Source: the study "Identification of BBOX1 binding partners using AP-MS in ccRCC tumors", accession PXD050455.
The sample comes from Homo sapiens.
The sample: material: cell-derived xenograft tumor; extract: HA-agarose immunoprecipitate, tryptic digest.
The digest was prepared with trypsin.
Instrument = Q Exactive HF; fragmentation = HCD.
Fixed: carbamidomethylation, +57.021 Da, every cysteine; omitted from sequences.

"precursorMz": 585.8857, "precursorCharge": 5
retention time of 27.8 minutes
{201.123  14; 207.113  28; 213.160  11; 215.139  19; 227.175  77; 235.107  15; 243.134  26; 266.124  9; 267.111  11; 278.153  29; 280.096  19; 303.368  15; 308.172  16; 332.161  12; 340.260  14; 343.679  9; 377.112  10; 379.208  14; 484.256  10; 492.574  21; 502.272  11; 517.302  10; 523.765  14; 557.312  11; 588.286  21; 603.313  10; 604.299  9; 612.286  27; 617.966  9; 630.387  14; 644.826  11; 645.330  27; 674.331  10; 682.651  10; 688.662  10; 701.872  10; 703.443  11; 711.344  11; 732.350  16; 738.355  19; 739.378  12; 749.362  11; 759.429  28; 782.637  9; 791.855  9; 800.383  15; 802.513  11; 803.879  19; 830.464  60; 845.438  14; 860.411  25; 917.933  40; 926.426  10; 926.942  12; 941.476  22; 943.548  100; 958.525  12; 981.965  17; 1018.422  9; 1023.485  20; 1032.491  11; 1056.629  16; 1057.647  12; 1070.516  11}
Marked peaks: 280.096 is y_2 +NM(ox), 749.362 is y_6, 308.172 is b_3 +VAH, 379.208 is b_4 +A, 674.331 is b_12++, 738.355 is b_13++ +Q, 492.574 is b_13+++, 803.879 is b_14++ +M, 860.411 is b_15++ +L, 917.933 is b_16++ +D, 612.286 is b_16+++, 981.965 is b_17++ +Q, 1032.491 is b_18++ +T, 688.662 is b_18+++, 377.112 is y_3-NH3, 1023.485 is b_18-H2O++
Candidates:
  VAHAKEENLSMHQMLDQTLLELNNM(ox) (very likely, 90%)
Molecular formula: C122H201N35O42S3
Calculated monoisotopic mass: 2924.3830 Da
Backbone bonds with an ion: 11 of 24
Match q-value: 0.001
Precursor neutral mass: 2924.392 Da
Residues the ladder does not order: V1-H3, K5-H12, L20-N23, N24-M25